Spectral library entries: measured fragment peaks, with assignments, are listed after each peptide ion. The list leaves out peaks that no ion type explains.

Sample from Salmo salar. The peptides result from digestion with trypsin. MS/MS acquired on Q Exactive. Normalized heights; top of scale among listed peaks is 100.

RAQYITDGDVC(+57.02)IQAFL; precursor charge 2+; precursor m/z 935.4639
242.149 / 20 <int(IQ)>
279.169 / 16 <y2>
402.180 / 6 <int(C(+57.02)IQ)>
510.738 / 6 <b9^2>
519.277 / 7 <b4>
560.279 / 6 <b10^2>
604.358 / 8 <a5>
632.349 / 42 <b5>
733.405 / 7 <b6>
796.379 / 9 <b14^2>
848.426 / 45 <b7>
905.447 / 8 <b8>
1003.448 / 7 <b9-NH3>
1020.472 / 100 <b9>
1119.538 / 71 <b10>
1251.573 / 16 <a11>
1279.580 / 52 <b11>
1392.659 / 32 <b12>
ID confidence: 99%